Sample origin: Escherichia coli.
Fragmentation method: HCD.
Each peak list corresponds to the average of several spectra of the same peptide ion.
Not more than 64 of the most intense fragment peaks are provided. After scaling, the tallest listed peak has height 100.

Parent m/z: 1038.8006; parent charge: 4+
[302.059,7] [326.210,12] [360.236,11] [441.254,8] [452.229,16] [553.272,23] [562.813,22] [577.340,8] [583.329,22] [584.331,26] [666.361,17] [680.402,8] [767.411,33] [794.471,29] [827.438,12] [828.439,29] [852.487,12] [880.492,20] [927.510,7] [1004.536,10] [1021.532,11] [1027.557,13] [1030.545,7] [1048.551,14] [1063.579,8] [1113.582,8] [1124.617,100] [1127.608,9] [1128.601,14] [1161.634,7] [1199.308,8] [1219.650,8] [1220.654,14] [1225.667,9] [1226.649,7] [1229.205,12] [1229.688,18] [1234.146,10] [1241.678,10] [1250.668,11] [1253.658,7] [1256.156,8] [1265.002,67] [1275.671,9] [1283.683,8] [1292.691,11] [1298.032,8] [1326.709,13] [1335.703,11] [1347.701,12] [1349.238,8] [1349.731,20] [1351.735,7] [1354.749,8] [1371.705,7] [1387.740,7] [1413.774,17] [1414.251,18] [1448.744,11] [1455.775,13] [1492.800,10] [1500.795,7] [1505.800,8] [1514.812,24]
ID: FLVPTPFRPATAITEAWETLREGLETTPFLTLTGYGR (0.90)
Modifications: none
Formula: C193H295N47O55
Bonds covered: 17 of 36
Species: Escherichia coli
Residues the ladder does not order: P4-E15, E18-G23, G34-R37
Assignments:
360.236,b3
452.229,y4
553.272,y5
562.813,y10 2+
666.361,y6
767.411,y7
880.492,y8
1027.557,y9
1124.617,y10
1127.608,y20 2+
1220.654,y21 2+
1225.667,y11
1256.156,y22 2+
1265.002,y34 3+
1283.683,b23-H2O 2+
1292.691,b23 2+
1298.032,y35 3+
1326.709,y12
1335.703,y36 3+
1349.238,b24 2+
1349.731,b24 2+ isotope
1413.774,b25 2+
1455.775,y13
1505.800,b27-H2O 2+
1514.812,b27 2+